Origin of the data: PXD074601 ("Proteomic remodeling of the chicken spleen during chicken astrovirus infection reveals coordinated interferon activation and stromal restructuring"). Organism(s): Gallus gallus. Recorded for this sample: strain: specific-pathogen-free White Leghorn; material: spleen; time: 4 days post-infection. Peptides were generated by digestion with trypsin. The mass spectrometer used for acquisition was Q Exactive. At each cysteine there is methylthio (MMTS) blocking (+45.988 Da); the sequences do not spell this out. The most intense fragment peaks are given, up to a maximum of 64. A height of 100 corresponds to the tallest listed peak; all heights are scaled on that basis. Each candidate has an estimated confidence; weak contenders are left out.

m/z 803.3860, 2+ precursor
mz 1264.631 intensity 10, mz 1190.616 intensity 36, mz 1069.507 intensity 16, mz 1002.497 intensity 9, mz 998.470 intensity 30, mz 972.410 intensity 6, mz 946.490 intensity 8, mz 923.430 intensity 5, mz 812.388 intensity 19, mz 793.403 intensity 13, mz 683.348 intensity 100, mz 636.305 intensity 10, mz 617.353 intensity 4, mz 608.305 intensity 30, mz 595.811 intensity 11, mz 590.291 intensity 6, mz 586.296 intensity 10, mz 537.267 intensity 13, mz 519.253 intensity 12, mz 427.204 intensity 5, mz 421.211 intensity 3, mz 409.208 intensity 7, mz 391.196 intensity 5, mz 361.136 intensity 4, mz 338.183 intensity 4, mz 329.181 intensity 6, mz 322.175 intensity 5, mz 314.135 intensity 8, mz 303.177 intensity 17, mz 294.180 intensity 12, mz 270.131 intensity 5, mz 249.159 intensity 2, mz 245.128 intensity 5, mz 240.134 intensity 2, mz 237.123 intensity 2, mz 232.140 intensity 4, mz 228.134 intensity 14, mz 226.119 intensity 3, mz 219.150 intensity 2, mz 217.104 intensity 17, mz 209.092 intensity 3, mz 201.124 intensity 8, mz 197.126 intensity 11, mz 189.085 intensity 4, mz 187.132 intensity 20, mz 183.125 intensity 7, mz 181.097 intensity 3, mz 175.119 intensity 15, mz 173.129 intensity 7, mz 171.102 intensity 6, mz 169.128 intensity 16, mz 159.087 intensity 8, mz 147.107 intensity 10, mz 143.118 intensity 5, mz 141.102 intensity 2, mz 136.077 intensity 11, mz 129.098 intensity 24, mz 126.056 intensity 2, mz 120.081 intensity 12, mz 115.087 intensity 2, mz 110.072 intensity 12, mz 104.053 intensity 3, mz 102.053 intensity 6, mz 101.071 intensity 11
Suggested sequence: (pyro)-QPISQAWEPPADAGR
Conf.: 99%
Chemical formula: C71H104N20O23
Calculated monoisotopic mass: 1604.7583 Da
Backbone bonds with an ion: 11 of 14
What each peak is:
mz 1264.631 intensity 10 = unknown, mz 1190.616 intensity 36 = unknown, mz 1069.507 intensity 16 = y10, mz 1002.497 intensity 9 = unknown, mz 998.470 intensity 30 = y9, mz 972.410 intensity 6 = unknown, mz 946.490 intensity 8 = unknown, mz 923.430 intensity 5 = b8, mz 812.388 intensity 19 = y8, mz 793.403 intensity 13 = unknown, mz 683.348 intensity 100 = y7, mz 636.305 intensity 10 = unknown, mz 617.353 intensity 4 = unknown, mz 608.305 intensity 30 = b6, mz 595.811 intensity 11 = unknown, mz 590.291 intensity 6 = b6-H2O, mz 586.296 intensity 10 = y6, mz 537.267 intensity 13 = b5, mz 519.253 intensity 12 = b5-H2O, mz 427.204 intensity 5 = unknown, mz 421.211 intensity 3 = unknown, mz 409.208 intensity 7 = b4, mz 391.196 intensity 5 = b4-H2O, mz 361.136 intensity 4 = unknown, mz 338.183 intensity 4 = unknown, mz 329.181 intensity 6 = int(ISQ), mz 322.175 intensity 5 = b3, mz 314.135 intensity 8 = unknown, mz 303.177 intensity 17 = y3, mz 294.180 intensity 12 = a3, mz 270.131 intensity 5 = unknown, mz 249.159 intensity 2 = unknown, mz 245.128 intensity 5 = unknown, mz 240.134 intensity 2 = unknown, mz 237.123 intensity 2 = unknown, mz 232.140 intensity 4 = y2, mz 228.134 intensity 14 = unknown, mz 226.119 intensity 3 = unknown, mz 219.150 intensity 2 = unknown, mz 217.104 intensity 17 = unknown, mz 209.092 intensity 3 = b2, mz 201.124 intensity 8 = int(IS), mz 197.126 intensity 11 = unknown, mz 189.085 intensity 4 = unknown, mz 187.132 intensity 20 = unknown, mz 183.125 intensity 7 = unknown, mz 181.097 intensity 3 = a2, mz 175.119 intensity 15 = y1, mz 173.129 intensity 7 = int(IS-CO), mz 171.102 intensity 6 = unknown, mz 169.128 intensity 16 = unknown, mz 159.087 intensity 8 = unknown, mz 147.107 intensity 10 = unknown, mz 143.118 intensity 5 = unknown, mz 141.102 intensity 2 = unknown, mz 136.077 intensity 11 = unknown, mz 129.098 intensity 24 = unknown, mz 126.056 intensity 2 = unknown, mz 120.081 intensity 12 = unknown, mz 115.087 intensity 2 = unknown, mz 110.072 intensity 12 = unknown, mz 104.053 intensity 3 = unknown, mz 102.053 intensity 6 = unknown, mz 101.071 intensity 11 = imm(Q)